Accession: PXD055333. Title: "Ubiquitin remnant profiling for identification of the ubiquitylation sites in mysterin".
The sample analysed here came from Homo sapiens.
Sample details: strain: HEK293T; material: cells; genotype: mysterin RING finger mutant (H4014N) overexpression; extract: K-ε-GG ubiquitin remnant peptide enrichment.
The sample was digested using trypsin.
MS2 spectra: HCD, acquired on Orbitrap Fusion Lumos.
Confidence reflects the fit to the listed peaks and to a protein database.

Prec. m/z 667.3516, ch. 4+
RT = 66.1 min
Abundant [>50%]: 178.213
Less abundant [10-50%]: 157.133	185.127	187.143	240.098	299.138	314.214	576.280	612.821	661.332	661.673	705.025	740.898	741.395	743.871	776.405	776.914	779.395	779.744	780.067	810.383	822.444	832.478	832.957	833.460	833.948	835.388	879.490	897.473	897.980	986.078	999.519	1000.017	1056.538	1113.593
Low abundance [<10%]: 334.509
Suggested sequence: ALEQLNGFELAGRPMK[GG]VGHVTER
Reliability: 0.90
Modifications: a diglycine remnant of ubiquitin on K16 | Theoretical neutral mass: 2665.3759 Da | Precursor mass error: +0.5 ppm | Bond coverage: 7 of 22 | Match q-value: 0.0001 | From protein: RNA-binding protein 39 (RBM39, Q14498) | Residues: 307-329 | Precursor neutral mass: 2665.377 Da | Residues the ladder does not order: A1-L2, E3-L5, G7-F8, G12-R23
Explained peaks:
a2 157.133
b2 185.127
y12^2 740.898
y12^2 13C 741.395
y13^2 776.405
y14^2 832.957
y14^2 13C 833.460
y15^2 897.473
y15^2 13C 897.980
y17^2 999.519
y17^2 13C 1000.017
y18^2 1056.538